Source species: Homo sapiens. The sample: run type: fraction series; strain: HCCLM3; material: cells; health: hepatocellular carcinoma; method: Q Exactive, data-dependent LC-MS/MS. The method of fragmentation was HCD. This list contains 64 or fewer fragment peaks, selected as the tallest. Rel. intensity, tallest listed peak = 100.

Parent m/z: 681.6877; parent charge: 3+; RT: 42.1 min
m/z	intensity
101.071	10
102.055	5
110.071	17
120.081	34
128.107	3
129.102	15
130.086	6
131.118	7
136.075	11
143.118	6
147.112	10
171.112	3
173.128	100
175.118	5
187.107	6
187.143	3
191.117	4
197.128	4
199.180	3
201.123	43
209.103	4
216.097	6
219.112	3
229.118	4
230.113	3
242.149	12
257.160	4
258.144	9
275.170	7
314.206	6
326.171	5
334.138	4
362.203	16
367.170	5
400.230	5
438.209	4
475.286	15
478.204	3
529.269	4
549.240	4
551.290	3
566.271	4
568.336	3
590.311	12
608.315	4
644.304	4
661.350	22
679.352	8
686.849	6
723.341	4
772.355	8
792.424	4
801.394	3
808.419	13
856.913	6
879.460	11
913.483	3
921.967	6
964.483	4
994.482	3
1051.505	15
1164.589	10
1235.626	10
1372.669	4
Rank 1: SLLQTQHALGDAFADLSQK 99%
PTMs: none | Molecular formula: C89H143N25O30 | Precursor mass error: -1.0 ppm | Explained intensity: 80% | Bond coverage: 16 of 18 | From protein: Arfaptin-2 (ARFIP2, P53365) | Protein positions: 156-174 | Species: Homo sapiens | Order not fixed by the main ion series: S1-L2, T5-Q6
Labelled peaks: 147.112 [y1] | 275.170 [y2] | 362.203 [y3] | 475.286 [y4] | 590.311 [y5] | 661.350 [y6] | 994.482 [y9] | 1051.505 [y10] | 1372.669 [y13] | 686.849 [y13(2+)] | 801.394 [y15(2+)] | 921.967 [y17(2+)] | 201.123 [b2] | 314.206 [b3] | 808.419 [b7] | 879.460 [b8] | 1164.589 [b11] | 1235.626 [b12] | 129.102 [y1-H2O] | 130.086 [y1-NH3] | 257.160 [y2-H2O] | 258.144 [y2-NH3] | 856.913 [y16-NH3(2+)] | 173.128 [a2] | 143.118 [internal LG-CO] | 171.112 [internal LG] | 191.117 [internal AF-CO] | 209.103 [internal HA] | 216.097 [internal SQ] | 219.112 [internal AF] | 229.118 [internal DL] | 230.113 [internal QT] | 242.149 [internal LQ] | 334.138 [internal DAF] | 367.170 [internal TQH] | 438.209 [internal TQHA] | 101.071 [Imm-Q] | 110.071 [Imm-H] | 120.081 [Imm-F]